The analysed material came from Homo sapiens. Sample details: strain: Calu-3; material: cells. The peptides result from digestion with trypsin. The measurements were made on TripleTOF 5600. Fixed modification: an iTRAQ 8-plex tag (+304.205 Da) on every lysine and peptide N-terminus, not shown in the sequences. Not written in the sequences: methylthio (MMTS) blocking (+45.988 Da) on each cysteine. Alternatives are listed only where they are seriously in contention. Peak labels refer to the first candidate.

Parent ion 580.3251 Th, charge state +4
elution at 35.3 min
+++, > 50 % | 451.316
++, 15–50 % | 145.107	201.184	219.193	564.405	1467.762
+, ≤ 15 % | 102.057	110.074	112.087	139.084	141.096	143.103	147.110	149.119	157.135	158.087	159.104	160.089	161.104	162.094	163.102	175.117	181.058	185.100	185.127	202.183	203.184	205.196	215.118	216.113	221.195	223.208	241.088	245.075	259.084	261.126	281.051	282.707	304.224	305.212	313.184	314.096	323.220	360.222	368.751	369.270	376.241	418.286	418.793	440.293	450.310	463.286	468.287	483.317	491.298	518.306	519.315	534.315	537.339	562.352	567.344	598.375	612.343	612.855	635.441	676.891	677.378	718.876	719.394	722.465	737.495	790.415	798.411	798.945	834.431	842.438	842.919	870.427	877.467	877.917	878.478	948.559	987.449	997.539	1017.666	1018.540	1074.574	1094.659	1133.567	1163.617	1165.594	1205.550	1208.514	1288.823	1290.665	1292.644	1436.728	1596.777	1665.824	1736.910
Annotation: 451.316 y1, 564.405 y2, 282.707 y2 2+, 635.441 y3, 722.465 y4, 418.793 b2 2+, 483.317 b3 2+, 1094.659 b4, 676.891 b6 2+, 1467.762 b7, 842.438 b9 2+, 790.415 b8-NH3 2+, 1665.824 b9-H2O, 1736.910 b10-H2O, 305.212 whole tag
Interpretation: KVEEEEDESALK, near certain, 99%
Molecular formula: C79[13C]21H168N23[15N]3O35
Theoretical neutral mass: 2317.2781 Da
Mass error: -2.9 ppm
Share of listed intensity explained: 35%
Cleavages seen: 9 of 11
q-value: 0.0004
Protein match: DNA replication licensing factor MCM6 (MCM6, Q14566)
Organism: Homo sapiens
Observed mass: 2317.271 Da